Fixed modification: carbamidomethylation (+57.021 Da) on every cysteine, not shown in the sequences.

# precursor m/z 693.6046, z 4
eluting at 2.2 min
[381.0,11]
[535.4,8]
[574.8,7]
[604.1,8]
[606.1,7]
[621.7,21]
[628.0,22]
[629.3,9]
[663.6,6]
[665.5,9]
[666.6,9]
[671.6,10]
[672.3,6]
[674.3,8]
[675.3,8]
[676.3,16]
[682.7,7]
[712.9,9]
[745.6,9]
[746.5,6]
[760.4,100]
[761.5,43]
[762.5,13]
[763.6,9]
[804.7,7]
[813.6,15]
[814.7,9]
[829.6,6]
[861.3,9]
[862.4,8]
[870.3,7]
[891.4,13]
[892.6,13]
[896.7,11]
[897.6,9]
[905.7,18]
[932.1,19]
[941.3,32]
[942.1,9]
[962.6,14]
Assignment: EVDW(kyn)TQLDHVIDAVIAAMPQFAGIK
Confidence: 30%
Observed mass: 2770.389 Da
Marked peaks: 535.4 is y5; 663.6 is y6; 760.4 is y7; 381.0 is y7^2; 891.4 is y8; 962.6 is y9; 870.3 is b15^2; 905.7 is b16^2; 941.3 is b17^2; 896.7 is b16-H2O^2; 932.1 is b17-H2O^2; 813.6 is b14^2 or y16-H2O^2; 761.5 is y7+i

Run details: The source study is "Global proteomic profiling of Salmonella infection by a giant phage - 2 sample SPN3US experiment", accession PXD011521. Proteolysis: trypsin. Instrument: LTQ Orbitrap Velos. Fragment m/z values are accurate only to about 0.5.